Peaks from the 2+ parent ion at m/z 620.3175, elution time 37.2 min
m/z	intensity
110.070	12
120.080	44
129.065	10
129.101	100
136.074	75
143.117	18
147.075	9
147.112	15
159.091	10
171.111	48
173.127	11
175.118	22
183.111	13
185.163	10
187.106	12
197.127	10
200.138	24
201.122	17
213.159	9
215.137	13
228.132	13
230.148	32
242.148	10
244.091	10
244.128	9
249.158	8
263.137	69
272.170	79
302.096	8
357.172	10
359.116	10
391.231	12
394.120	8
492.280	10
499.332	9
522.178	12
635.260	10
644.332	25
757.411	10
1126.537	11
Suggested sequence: IGADDYITKPF (strong, 85%); alternatively IGADDYLTKPF (very weak, 15%)
I/L variants: identical fragment masses.
Mods: none
Formula: C58H86N12O18
Mass error: +1.7 ppm
Matched intensity: 41%
Bonds covered: 8 of 10
Observed mass: 1238.620 Da
Annotated peaks for the first candidate:
mz,ion
263.14,y2
391.23,y3
492.28,y4
1126.54,y10
171.11,b2
242.15,b3
357.17,b4
635.26,b6
143.12,a2
244.09,int(GAD)
302.10,int(ADD)
359.12,int(GADD)
394.12,int(DDY)
120.08,imm F
136.07,imm Y

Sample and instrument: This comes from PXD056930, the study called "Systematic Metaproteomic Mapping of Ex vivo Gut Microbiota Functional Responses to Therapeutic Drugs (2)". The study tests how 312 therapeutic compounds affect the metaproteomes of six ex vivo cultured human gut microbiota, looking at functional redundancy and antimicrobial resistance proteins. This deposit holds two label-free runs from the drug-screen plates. Sample conditions: organism: human gut metagenome; material: feces (ex vivo cultured gut microbiota). Protease: trypsin. Instrument = Orbitrap Exploris 480; fragmentation = HCD.